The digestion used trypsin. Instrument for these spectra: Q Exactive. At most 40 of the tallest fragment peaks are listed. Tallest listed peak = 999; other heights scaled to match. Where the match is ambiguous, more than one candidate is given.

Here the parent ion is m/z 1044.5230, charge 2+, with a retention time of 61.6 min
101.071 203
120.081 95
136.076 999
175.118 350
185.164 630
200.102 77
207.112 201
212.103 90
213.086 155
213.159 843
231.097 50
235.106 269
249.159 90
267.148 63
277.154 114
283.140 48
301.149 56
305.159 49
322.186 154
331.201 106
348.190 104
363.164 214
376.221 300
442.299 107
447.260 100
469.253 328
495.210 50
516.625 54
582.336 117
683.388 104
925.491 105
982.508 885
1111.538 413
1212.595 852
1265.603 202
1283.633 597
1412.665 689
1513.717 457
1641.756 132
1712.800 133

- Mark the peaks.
  175.118 = y1 +R, 322.186 = y2 +F, 469.253 = y3 +F, 582.336 = y4 +L, 683.388 = y5 +T, 925.491 = y7 +NQ, 982.508 = y8 +G, 1111.538 = y9 +E, 1212.595 = y10 +T, 1283.633 = y11 +A, 1412.665 = y12 +E, 1513.717 = y13 +T, 1712.800 = y15 +AQ, 213.159 = b2 +VL, 376.221 = b3 +Y, 447.260 = b4 +A, 305.159 = y2-NH3, 185.164 = a2, 200.102 = internal AQ, 207.112 = internal YA-CO, 213.086 = internal TE-H2O, 231.097 = internal TE, 235.106 = internal YA, 249.159 = internal LY-CO, 277.154 = internal LY, 283.140 = internal AQT-H2O, 301.149 = internal AQT, 348.190 = internal LYA, 363.164 = internal YAQ, 101.071 = imm Q, 120.081 = imm F, 136.076 = imm Y

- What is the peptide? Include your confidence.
  VLYAQTEATEGNQTLFFR (prob. 0.99)

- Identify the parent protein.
  DUF2259 domain-containing protein (HMPREF9195_00234, A0AA87NRG4, Treponema medium), residues 112 to 129.

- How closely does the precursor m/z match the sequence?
  m/z (calc) = 1044.5235; error = -0.4 ppm.

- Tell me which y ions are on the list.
  y1, y2, y3, y4, y5, y7, y8, y9, y10, y11, y12, y13 and y15.

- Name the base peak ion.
  The ion imm Y accounts for m/z 136.076: the immonium ion of tyrosine.